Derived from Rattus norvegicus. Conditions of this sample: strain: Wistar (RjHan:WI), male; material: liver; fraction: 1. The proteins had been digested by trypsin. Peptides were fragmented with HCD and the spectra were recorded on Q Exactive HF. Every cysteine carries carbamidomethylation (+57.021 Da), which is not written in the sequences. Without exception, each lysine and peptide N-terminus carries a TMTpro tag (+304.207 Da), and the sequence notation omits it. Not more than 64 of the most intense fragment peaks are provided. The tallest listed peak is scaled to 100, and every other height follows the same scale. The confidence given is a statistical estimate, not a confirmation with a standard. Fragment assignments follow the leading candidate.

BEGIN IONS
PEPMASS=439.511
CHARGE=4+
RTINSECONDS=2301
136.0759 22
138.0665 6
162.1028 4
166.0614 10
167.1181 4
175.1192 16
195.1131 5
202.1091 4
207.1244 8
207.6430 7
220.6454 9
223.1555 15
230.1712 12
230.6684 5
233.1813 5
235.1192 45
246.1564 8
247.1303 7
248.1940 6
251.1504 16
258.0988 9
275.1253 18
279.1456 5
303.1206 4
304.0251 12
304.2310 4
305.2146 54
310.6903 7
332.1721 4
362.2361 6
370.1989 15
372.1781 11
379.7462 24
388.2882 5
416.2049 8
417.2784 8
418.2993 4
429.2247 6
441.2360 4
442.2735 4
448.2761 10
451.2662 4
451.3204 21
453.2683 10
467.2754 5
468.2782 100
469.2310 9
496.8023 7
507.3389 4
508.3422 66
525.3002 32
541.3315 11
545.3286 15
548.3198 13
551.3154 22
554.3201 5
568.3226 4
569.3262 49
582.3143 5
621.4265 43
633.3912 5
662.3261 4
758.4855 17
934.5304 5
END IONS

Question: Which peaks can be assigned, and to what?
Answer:
451.32	y1+
508.34	y2+
621.43	y3+
758.49	y4+
379.75	y4++
448.28	y5++
496.80	y6++
545.33	y7++
468.28	b1+
569.33	b2+
551.32	b2-H2O+
541.33	a2+
167.12	internal-PP-CO
195.11	internal-PP
207.12	internal-PH-CO
223.16	internal-HL-CO
235.12	internal-PH
247.13	internal-HH-CO
251.15	internal-HL
275.13	internal-HH
332.17	internal-PPH
372.18	internal-PHH
429.22	internal-PPPH
469.23	internal-PPHH
582.31	internal-PPHHL
136.08	imm(Y)
305.21	whole tag

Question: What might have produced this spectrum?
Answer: YTPPPHHLGK (confident, 99%)

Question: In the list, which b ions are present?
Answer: b1 and b2.

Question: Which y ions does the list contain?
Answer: y1, y2, y3, y4, y5, y6 and y7.